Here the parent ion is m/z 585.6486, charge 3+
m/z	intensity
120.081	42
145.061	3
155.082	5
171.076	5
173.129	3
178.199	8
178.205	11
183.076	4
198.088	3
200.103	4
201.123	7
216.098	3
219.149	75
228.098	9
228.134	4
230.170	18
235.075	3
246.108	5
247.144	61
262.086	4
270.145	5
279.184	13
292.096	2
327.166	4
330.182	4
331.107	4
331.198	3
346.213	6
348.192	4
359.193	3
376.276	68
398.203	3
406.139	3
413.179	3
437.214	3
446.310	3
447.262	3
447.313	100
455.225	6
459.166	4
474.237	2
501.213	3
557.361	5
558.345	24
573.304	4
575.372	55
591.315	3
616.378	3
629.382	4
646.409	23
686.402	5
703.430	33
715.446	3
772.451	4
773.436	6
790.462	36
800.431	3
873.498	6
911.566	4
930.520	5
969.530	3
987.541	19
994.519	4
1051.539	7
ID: VFVTSGLGGM[Oxidation]SGAQAK[TMT6plex]
ID confidence: 0.99
Mods: oxidation on M10 and a TMT 6/10/11-plex tag on K16; Molecular formula: C73[13C]4H128N19[15N]O24S; Mass error: +0.2 ppm; Bonds covered: 12 of 15; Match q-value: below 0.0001; Organism: Mus musculus; Neutral mass: 1753.924 Da
Peaks accounted for:
120.081	42	Imm-F
145.061	3	int SG
155.082	5	unknown
171.076	5	unknown
173.129	3	int VT-CO
178.199	8	unknown
178.205	11	unknown
183.076	4	unknown
198.088	3	int SGA-H2O
200.103	4	int AQ
201.123	7	int VT
216.098	3	int SGA
219.149	75	a2
228.098	9	int TSG-H2O
228.134	4	int GLG
230.170	18	tag ion
235.075	3	int M[Oxidation]S
246.108	5	int TSG
247.144	61	b2
262.086	4	int GGM[Oxidation]
270.145	5	unknown
279.184	13	unknown
292.096	2	int GM[Oxidation]S
327.166	4	unknown
330.182	4	int FVT-H2O
331.107	4	unknown
331.198	3	unknown
346.213	6	b3
348.192	4	int FVT
359.193	3	int TSGL
376.276	68	y1
398.203	3	unknown
406.139	3	unknown
413.179	3	unknown
437.214	3	unknown
446.310	3	unknown
447.262	3	b4
447.313	100	y2
455.225	6	unknown
459.166	4	unknown
474.237	2	unknown
501.213	3	unknown
557.361	5	y3-H2O
558.345	24	y3-NH3
573.304	4	b6-H2O
575.372	55	y3
591.315	3	b6
616.378	3	unknown
629.382	4	y4-NH3
646.409	23	y4
686.402	5	y5-NH3
703.430	33	y5
715.446	3	unknown
772.451	4	y6-H2O
773.436	6	y6-NH3
790.462	36	y6
800.431	3	b9-H2O
873.498	6	y7-CH4SO
911.566	4	unknown
930.520	5	y8-CH4SO
969.530	3	unknown
987.541	19	y9-CH4SO
994.519	4	y8
1051.539	7	y9

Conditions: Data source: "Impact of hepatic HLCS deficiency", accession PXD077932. The sample originates from Mus musculus. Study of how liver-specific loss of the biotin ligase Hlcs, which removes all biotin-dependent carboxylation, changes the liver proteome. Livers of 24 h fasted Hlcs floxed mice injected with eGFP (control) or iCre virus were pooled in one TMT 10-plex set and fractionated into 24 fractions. Sample details: run type: fraction series; material: liver; genotype: Hlcs floxed; time: 24 h fasted; tmt mix: eGFP-injected control and iCre-injected Hlcs liver knockout; fraction: 3. Enzyme: trypsin. How were the spectra acquired? On Orbitrap Fusion Lumos, using HCD.